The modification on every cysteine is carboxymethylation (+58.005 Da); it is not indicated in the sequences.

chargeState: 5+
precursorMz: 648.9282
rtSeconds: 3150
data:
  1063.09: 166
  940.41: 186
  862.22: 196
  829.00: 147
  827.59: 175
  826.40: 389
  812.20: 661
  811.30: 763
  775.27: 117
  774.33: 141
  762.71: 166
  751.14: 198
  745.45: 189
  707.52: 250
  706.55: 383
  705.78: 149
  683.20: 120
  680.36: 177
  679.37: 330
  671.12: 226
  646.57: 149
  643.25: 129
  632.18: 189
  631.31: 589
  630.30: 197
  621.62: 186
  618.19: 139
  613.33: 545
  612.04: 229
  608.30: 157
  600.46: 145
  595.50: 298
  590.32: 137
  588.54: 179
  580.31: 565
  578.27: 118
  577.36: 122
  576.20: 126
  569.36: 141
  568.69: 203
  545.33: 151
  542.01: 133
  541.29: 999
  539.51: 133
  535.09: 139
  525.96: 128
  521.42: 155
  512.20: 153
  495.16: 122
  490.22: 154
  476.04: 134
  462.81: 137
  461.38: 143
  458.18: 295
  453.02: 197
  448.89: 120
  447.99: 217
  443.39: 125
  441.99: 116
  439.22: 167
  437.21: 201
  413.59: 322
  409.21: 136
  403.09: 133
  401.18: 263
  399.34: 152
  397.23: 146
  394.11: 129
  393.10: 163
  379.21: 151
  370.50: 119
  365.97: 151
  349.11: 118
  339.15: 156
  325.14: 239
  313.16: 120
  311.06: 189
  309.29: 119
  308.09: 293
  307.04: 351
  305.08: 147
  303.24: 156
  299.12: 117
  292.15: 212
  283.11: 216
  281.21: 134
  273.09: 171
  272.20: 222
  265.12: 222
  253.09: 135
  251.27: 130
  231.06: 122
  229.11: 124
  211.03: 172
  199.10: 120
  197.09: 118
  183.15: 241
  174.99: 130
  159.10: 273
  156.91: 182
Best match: RTPPAGVFYQGWSATPIAN[Deamidated]GSLGHDIHHPR
Est. probability: 0.95
Runners-up: none found
Modified residues: deamidation on N19
Calculated monoisotopic mass: 3239.6013 Da
Mass error: +1.0 ppm
Share of listed intensity explained: 28%
Explained peaks: 159.10 imm W, 174.99 y1, 272.20 y2, 409.21 y3, 413.59 b8^2+, 541.29 y15^3+ or y9^2+, 580.31 b6, 613.33 y11^2+, 679.37 b7, 680.36 b7 M+1, 706.55 y13^2+, 774.33 y6, 811.30 y15^2+, 826.40 b8, 827.59 b8 M+1, 862.22 y16^2+

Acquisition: Enzymatic digestion was performed using trypsin. How were the spectra acquired? On Orbitrap Fusion Lumos, using HCD. MS2 resolution: low (0.5 m/z tolerance).